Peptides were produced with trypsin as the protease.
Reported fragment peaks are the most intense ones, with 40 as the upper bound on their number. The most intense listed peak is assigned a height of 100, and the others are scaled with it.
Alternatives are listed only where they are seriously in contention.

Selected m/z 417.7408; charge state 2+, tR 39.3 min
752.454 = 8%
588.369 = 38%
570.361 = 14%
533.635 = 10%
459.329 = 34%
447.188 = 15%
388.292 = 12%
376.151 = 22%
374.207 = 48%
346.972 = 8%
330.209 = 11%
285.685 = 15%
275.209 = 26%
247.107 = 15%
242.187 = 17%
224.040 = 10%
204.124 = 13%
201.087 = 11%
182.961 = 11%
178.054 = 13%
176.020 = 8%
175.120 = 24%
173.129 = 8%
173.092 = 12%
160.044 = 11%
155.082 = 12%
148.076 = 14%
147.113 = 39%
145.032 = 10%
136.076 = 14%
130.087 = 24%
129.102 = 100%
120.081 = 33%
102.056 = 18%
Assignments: imm E = 102.056, imm F = 120.081, y1-H2O = 129.102, y1-NH3 = 130.087, y1 = 147.113, a1 = 148.076, int(AE-CO) = 173.092, int(AE) = 201.087, int(IK) = 242.187, b2 = 247.107, y2 = 275.209, y5-H2O^2+ = 285.685, y6^2+ = 330.209, b3 = 376.151, y3 = 388.292, b4 = 447.188, y4 = 459.329, y5-H2O = 570.361, y5 = 588.369
Call: (+27.99)-FAEAIKK (85%); or other (15%)
Modified residues: formylation on the N-terminus | Elemental formula: C39H63N9O11 | Theoretical neutral mass: 833.4647 Da | Precursor mass error: +2.8 ppm | Matched intensity: 69% | Bond coverage: 6 of 6 | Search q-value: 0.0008 | Observed mass: 833.467 Da